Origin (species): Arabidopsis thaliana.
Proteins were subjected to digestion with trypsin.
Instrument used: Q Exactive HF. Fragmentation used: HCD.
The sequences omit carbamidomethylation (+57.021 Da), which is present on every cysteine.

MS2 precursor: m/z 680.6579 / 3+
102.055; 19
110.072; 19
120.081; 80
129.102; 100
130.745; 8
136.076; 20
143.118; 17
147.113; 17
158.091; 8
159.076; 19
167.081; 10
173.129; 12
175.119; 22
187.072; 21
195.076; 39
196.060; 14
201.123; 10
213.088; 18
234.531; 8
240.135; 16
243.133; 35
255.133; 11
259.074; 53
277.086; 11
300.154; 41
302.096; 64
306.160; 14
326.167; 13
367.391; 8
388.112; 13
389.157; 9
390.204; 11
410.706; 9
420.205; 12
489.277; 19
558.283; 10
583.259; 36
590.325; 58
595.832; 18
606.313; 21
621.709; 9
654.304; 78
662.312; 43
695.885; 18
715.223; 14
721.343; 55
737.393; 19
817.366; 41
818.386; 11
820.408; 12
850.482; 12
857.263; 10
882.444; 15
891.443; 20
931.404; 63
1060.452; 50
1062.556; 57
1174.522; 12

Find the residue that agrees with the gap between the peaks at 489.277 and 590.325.
The step is 101.048; threonine (T) has residue mass 101.048 and matches it.

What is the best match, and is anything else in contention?
  EM[+15.9949]EDETVKPDIFTVNTR (confidence 99%)

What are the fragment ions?
175.119,y1
489.277,y4
590.325,y5
737.393,y6
850.482,y7
1062.556,y9
595.832,y10++
695.885,y12++
882.444,y15++
277.086,b2
158.091,y1-NH3
213.088,b2-CH4SO
259.074,b2-H2O
817.366,b14-NH3++
102.055,a1
120.081,immonium F